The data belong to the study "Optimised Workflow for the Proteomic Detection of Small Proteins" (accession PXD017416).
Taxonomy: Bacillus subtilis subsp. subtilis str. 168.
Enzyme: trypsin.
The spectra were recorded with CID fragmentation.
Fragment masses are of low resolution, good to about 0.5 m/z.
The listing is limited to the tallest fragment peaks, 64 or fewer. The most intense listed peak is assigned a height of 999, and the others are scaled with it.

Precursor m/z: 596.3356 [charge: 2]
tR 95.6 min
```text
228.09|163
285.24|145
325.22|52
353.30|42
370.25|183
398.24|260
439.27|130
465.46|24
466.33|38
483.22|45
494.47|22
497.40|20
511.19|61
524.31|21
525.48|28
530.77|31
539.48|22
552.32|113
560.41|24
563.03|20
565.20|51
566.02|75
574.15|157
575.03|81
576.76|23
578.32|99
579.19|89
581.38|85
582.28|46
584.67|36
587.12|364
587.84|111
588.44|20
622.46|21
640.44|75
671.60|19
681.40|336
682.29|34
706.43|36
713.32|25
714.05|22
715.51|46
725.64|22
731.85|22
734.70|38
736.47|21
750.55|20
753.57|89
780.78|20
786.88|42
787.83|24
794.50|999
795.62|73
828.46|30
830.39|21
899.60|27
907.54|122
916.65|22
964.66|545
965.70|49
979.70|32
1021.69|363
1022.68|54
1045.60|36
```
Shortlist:
#1 (+57.02)-LGGIIEIYEK, probability 60%
Measured neutral mass: 1190.657 Da
Fragment ions: 228.09 -> b2 | 285.24 -> b3 | 370.25 -> a4 | 398.24 -> b4 | 439.27 -> y3 | 552.32 -> y4 | 587.12 -> p-H2O 2+ | 622.46 -> b6-H2O | 640.44 -> b6 | 681.40 -> y5 | 682.29 -> y5 isotope | 753.57 -> b7 | 794.50 -> y6 | 795.62 -> y6 isotope | 907.54 -> y7 | 916.65 -> b8 | 964.66 -> y8 | 965.70 -> y8 isotope | 1021.69 -> y9 | 1022.68 -> y9 isotope | 1045.60 -> b9